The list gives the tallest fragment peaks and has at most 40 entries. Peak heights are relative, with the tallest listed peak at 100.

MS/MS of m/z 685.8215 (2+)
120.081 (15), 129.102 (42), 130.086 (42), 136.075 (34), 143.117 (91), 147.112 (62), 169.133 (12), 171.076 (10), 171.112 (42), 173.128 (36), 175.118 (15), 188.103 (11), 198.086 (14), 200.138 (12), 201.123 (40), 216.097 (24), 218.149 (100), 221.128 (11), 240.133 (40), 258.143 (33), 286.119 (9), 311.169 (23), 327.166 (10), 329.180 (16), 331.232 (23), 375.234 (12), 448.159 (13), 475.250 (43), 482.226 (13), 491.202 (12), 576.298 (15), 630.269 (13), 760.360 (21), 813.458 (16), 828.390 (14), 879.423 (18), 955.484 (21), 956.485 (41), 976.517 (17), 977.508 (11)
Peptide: GISLANWM(+15.99)C(+47.98)LAK [0.65] or GISLANW(+15.99)MC(+47.98)LAK [0.20]
Assigned peaks (best match): {"129.102": "y1-H2O", "130.086": "y1-NH3", "143.117": "a2", "147.112": "y1", "171.112": "b2", "200.138": "y2-H2O", "201.123": "y2-NH3", "218.149": "y2", "240.133": "b3-H2O", "258.143": "b3", "331.232": "y3", "448.159": "internal NWM(+15.99)", "482.226": "y4"}

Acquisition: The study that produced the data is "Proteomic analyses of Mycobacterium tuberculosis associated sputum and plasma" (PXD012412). The study covers Mycobacterium tuberculosis and Homo sapiens. Sample details: extract: FASP tryptic digest. Proteins were digested with trypsin. Run on Q Exactive, fragmented with HCD.